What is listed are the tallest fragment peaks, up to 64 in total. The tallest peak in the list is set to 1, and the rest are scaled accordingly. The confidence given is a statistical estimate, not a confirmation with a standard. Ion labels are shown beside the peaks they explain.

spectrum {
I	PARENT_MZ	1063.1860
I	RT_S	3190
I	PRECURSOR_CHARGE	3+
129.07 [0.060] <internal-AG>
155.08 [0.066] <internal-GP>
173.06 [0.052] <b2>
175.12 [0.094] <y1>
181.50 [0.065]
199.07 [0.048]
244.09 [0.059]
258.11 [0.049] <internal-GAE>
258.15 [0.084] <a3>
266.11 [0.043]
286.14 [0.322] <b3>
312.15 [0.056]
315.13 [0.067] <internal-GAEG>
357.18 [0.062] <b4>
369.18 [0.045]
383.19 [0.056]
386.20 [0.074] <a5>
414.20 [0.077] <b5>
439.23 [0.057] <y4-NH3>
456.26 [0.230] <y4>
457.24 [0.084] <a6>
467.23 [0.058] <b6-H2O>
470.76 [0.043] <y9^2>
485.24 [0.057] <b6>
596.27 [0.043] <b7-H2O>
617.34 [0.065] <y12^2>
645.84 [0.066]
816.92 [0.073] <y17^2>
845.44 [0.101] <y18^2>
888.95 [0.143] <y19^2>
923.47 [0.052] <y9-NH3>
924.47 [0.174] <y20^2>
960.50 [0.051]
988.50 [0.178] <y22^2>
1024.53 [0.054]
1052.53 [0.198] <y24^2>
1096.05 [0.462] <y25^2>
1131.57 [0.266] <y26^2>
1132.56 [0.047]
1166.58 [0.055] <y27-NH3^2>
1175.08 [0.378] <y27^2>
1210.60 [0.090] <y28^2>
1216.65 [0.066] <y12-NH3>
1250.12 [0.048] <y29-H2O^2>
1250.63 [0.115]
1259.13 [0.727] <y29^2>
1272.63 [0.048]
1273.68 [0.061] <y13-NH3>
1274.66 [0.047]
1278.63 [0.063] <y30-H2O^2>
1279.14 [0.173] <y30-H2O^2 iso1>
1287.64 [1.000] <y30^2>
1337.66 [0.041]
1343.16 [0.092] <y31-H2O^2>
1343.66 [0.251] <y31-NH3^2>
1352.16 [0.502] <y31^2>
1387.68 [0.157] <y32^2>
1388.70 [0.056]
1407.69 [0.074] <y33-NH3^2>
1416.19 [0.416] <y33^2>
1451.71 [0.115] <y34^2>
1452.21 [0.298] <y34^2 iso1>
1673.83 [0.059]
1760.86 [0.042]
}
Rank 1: DGLAGAEGPASASGAGAASGPSSAGPPVSSGPRPPSR
ID confidence: very high
Modified residues: none; Mass error: +2.2 ppm; Bond coverage: 21 of 36; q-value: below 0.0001; Taxon: Toxoplasma gondii

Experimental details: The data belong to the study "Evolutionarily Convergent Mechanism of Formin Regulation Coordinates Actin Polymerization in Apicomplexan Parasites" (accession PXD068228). The sample derives from Toxoplasma gondii ME49. Conditions of this sample: strain: ME49; extract: in-gel tryptic digest. For digestion, trypsin was used. The peptides were measured on Orbitrap Eclipse.